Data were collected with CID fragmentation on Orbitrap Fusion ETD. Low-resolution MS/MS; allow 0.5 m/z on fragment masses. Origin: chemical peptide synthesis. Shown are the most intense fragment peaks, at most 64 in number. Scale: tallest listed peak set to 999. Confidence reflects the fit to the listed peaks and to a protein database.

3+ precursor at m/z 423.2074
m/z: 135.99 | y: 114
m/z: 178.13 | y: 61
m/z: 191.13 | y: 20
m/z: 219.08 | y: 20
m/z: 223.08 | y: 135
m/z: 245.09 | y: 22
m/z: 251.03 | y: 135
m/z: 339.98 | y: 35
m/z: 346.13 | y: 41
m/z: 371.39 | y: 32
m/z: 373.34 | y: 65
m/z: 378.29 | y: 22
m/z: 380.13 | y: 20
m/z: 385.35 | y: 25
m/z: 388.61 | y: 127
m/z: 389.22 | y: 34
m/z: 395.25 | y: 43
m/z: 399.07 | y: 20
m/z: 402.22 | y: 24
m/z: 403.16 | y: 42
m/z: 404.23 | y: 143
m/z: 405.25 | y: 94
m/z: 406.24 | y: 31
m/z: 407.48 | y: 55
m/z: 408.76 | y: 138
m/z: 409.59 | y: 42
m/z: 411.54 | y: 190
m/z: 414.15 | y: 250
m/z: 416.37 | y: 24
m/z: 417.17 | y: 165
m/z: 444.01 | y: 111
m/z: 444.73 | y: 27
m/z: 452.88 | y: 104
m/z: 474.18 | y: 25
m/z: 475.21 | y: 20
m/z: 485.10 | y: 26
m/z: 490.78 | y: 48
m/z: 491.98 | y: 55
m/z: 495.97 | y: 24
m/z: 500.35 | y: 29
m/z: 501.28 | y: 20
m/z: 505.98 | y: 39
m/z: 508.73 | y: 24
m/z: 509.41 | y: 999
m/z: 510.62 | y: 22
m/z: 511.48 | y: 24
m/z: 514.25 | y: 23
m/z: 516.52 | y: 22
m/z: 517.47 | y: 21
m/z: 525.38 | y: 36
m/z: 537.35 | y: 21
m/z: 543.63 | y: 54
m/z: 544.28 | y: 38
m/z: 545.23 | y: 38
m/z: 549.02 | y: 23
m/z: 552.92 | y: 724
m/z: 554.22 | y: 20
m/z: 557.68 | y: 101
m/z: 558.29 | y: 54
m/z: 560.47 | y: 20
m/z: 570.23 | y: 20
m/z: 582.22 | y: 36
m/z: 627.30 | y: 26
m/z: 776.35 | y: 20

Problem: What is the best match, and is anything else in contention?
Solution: YSLQGHGFGSSK, 99%

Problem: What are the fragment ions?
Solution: 135.99 Y immonium; 223.08 a2; 251.03 b2; 378.29 y4; 388.61 y8(2+); 417.17 parent-18(3+); 452.88 y9(2+); 509.41 y10(2+); 525.38 y5; 552.92 y11(2+); 582.22 y6; 776.35 y8

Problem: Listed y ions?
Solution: y4, y5, y6, y8, y9, y10 and y11.

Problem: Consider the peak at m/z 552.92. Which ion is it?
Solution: The ion y11(2+) accounts for m/z 552.92: the last 11 residues (SLQGHGFGSSK), charge 2+.